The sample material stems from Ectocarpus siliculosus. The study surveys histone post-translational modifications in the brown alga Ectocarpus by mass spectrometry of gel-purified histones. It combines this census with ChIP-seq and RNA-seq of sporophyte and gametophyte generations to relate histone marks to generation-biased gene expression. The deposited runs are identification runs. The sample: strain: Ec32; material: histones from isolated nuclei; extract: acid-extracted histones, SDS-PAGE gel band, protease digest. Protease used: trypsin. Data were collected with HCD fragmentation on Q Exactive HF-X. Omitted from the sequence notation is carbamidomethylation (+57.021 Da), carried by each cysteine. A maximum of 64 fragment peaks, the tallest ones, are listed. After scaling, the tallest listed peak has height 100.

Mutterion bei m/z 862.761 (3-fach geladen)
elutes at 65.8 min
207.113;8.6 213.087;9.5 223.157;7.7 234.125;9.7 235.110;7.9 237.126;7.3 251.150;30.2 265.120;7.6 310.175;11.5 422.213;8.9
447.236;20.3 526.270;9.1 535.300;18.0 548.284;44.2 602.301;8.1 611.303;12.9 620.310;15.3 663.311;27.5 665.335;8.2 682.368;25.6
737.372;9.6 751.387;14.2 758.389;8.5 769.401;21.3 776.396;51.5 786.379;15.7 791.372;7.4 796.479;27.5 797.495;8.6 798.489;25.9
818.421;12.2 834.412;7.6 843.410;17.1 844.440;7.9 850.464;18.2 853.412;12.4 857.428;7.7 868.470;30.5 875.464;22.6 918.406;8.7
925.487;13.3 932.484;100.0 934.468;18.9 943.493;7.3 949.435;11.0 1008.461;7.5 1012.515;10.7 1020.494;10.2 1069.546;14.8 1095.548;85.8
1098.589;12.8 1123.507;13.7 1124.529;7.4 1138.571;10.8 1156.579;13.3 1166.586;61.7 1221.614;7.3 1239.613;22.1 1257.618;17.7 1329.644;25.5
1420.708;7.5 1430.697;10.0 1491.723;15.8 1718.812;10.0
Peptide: LHGNLFSVGSGSTYAYGVLDTHYK (confidence 0.99)
Mods: none
Explained intensity: 73%
Cleavages seen: 20 of 23
Protein match: proteasome endopeptidase complex (Esi_0028_0142, D8LK43)
Measured neutral mass: 2585.261 Da
Assigned peaks:
932.484,y8
1095.548,y9
1166.586,y10
776.396,y6
548.284,y4
868.470,b8
251.150,b2
663.311,y5
682.368,b6
1329.644,y11
875.464,y7
1239.613,b13-H2O
769.401,b7
447.236,y3
850.464,b8-H2O
535.300,b5
1257.618,b13
1491.723,b15
620.310,b13-H2O^2
1069.546,b11
751.387,b7-H2O
925.487,b9
1156.579,b12
310.175,y2
1138.571,b12-H2O
1012.515,b10
1718.812,y16
1430.697,y12
526.270,b11-H2O^2
422.213,b4
207.113,internal FS-CO
758.389,y6-H2O
665.335,y11^2
235.110,internal FS
223.157,a2
265.120,internal TY
237.126,internal TY-CO